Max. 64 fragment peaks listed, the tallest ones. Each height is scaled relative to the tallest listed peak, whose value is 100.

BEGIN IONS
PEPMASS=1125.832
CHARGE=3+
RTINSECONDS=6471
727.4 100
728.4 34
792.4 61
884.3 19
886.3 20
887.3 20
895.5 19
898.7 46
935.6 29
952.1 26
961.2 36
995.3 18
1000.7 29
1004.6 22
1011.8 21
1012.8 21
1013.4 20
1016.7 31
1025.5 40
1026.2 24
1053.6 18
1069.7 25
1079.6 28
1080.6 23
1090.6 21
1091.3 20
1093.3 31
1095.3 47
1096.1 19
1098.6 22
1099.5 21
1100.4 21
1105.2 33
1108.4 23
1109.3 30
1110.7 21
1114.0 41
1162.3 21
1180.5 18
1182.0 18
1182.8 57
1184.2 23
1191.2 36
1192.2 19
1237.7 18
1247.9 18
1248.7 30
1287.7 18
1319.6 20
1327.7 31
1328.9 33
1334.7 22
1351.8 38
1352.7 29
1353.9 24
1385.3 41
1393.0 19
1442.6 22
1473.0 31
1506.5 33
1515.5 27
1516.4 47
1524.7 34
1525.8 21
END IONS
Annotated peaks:
y(19)^2+ 895.5
y(9) 935.6
y(20)^2+ 961.2
b(8) 995.3
y(21)^2+ 1025.5
y(11) 1079.6
y(11) iso1 1080.6
b(20)^2+ or y(22)^2+ 1098.6
b(10) or y(12) 1180.5
y(24)^2+ 1191.2
y(13) 1237.7
y(25)^2+ 1247.9
y(26)^2+ or b(11) 1327.7
y(15)-NH3 1334.7
y(15) 1351.8
y(15) iso1 1352.7
y(27)^2+ 1385.3
b(29)^2+ 1515.5
What it could be:
#1 ESESC[Propionamide]DC[Carbamidomethyl]LQGFQMTHSLGGGTGSGM[Oxidation]GTLLISK (prob. 0.35)
Observed mass: 3374.474 Da

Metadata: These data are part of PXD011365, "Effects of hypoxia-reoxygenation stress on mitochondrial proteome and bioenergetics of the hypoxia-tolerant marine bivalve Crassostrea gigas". Biological source: Magallana gigas. Experimental condition: material: gill mitochondria; extract: phosphoprotein-enriched mitochondrial proteins. Digestion: trypsin. Fragmentation used: CID. Fragment tolerance: 0.5 m/z.